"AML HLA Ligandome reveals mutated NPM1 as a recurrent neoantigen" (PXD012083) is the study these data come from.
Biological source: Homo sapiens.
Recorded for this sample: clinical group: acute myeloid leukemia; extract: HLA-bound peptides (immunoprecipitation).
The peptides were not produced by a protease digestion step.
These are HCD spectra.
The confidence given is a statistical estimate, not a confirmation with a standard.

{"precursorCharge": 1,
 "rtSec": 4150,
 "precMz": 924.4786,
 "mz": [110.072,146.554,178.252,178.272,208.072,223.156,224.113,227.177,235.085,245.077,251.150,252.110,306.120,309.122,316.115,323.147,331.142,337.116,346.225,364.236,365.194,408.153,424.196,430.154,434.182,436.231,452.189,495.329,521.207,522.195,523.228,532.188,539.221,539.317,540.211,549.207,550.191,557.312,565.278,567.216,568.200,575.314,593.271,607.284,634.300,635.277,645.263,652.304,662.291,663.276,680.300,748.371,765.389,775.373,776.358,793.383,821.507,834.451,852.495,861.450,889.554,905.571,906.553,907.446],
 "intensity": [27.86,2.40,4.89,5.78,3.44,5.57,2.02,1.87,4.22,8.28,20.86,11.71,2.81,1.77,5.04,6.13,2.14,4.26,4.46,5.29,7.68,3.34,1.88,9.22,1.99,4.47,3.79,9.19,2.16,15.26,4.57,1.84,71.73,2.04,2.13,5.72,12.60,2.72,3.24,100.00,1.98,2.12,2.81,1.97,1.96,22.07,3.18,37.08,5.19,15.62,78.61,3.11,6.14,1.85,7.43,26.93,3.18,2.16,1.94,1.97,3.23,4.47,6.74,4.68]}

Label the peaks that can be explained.
y4 495.329, b2 245.077, b3 316.115, b4 430.154, b5 567.216, b6 680.300, b7 793.383, y2-H2O 227.177, b5-H2O 549.207, b5-NH3 550.191, b6-H2O 662.291, b6-NH3 663.276, b7-H2O 775.373, b7-NH3 776.358, a5 539.221, a6 652.304, a7 765.389, precursor-NH3 907.446, HL-CO internal 223.156, NH-CO internal 224.113, HL internal 251.150, NH internal 252.110, ANH internal 323.147, HLL internal 364.236, NHL internal 365.194, ANHL internal 436.231, EANH internal 452.189, Imm-H 110.072

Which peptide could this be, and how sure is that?
DEANHLLL [very high, 99%]

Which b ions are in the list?
b2, b3, b4, b5, b6 and b7.

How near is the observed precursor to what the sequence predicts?
Against the calculated m/z of 924.4785, the error is +0.1 ppm.

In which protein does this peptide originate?
T-complex protein 1 subunit epsilon (CCT5, P48643), residues 308 to 315.